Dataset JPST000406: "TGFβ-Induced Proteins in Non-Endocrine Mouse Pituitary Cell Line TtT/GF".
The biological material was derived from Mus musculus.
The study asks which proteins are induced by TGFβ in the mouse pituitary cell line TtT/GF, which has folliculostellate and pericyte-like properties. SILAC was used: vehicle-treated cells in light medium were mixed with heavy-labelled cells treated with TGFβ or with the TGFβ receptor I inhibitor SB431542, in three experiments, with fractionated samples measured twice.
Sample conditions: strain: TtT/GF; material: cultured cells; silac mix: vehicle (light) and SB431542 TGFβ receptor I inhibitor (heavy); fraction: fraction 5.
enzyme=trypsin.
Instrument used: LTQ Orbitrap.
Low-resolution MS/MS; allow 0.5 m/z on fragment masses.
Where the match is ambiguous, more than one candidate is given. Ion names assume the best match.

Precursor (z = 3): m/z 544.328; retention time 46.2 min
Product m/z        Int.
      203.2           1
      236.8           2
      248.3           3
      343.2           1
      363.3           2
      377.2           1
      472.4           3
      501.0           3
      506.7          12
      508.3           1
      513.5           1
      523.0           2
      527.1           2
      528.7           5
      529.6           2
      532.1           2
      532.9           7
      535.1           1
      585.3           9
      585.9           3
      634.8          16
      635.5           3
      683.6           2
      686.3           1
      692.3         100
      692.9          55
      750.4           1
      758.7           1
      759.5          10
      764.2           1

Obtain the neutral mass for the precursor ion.
1629.962 Da, i.e. (m/z − 1.00728) × 3.

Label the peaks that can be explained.
y8(2+) = 528.7; y9(2+) +L = 585.3; y10(2+) +V = 634.8; y11(2+) +D = 692.3; y12(2+) +K[+6.0201] = 759.5; y12(3+) = 506.7; b2 +LK[+6.0201] = 248.3; b9(2+) = 523.0

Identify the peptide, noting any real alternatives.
{"LK[+6.0201]DVLLQVEDER[+6.0201]R[+6.0201]": 0.99}

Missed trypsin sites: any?
Zero.